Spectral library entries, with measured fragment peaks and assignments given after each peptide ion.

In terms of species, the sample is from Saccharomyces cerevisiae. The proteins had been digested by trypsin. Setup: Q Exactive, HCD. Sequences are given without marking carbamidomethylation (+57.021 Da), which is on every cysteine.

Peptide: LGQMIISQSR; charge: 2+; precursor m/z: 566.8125
84.045	13	immonium Q-NH3
84.082	4	?
86.097	59	immonium L/I
101.072	48	immonium Q
102.056	4	?
129.103	12	?
141.103	7	?
143.119	3	a_2
158.093	3	y_1-NH3
169.098	7	?
171.113	11	b_2
172.713	3	?
175.119	6	y_1
186.088	12	internal GQ
188.103	3	internal SQ-CO
188.140	8	?
213.340	3	?
216.099	3	internal SQ
217.137	5	internal MI-CO
227.103	7	?
232.111	3	internal QM-CO
245.131	5	internal MI
260.107	4	internal QM
262.152	8	y_2
271.177	5	a_3
298.141	6	?
299.172	62	b_3
317.129	9	internal GQM
337.186	5	?
354.214	11	?
356.162	3	?
358.215	3	internal MII
367.233	3	?
373.188	4	y_3-NH3
385.193	5	?
390.209	7	y_3
395.207	3	?
402.217	7	a_4
417.731	3	y_7++
430.213	18	b_4
430.262	3	?
460.217	6	y_4-NH3
467.298	5	?
472.754	27	y_8-H2O++
475.323	3	?
477.243	50	y_4
498.275	8	?
515.302	5	a_5
522.783	4	?
526.269	4	b_5-NH3
531.788	13	?
535.811	4	?
543.299	9	b_5
557.799	3	?
573.297	3	y_5-NH3
590.326	100	y_5
609.339	3	?
631.207	3	?
703.410	76	y_6
723.377	11	?
834.450	61	y_7
965.500	11	?
1002.502	5	y_9-NH3
1019.527	18	y_9
P(correct): 99%

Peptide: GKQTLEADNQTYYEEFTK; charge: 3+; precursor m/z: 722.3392
171.077	14	?
171.149	20	?
173.129	22	?
175.119	18	?
183.113	16	?
185.165	27	?
186.124	22	b_2
188.070	23	?
200.140	15	?
201.123	31	?
214.118	12	?
215.140	11	?
230.114	13	?
242.114	27	?
243.133	12	?
249.160	78	?
256.239	10	?
260.123	11	?
262.140	11	?
277.155	28	?
279.134	65	?
293.114	11	?
314.176	13	b_3
345.176	11	?
359.193	17	?
374.219	12	?
384.141	24	?
395.228	16	y_3
412.344	10	?
422.154	12	internal YEE
479.233	15	b_9++
513.701	11	?
524.269	15	y_4
585.286	14	b_11-NH3++
609.277	12	?
644.321	33	?
653.323	31	y_5
669.860	47	?
687.362	17	?
696.236	13	?
712.860	22	?
713.379	14	?
713.843	13	?
716.339	20	prec-H2O+++
728.402	15	b_7
748.873	24	?
749.353	33	?
749.858	52	?
816.375	100	y_6
843.424	14	b_8
848.417	17	?
872.431	21	?
895.931	28	?
906.389	17	?
944.967	30	?
945.469	44	?
979.448	69	y_7
981.469	14	?
1072.546	20	?
1080.483	70	y_8
1191.501	16	y_9-NH3
1233.636	15	?
1299.327	15	?
1366.680	18	?
P(correct): 99%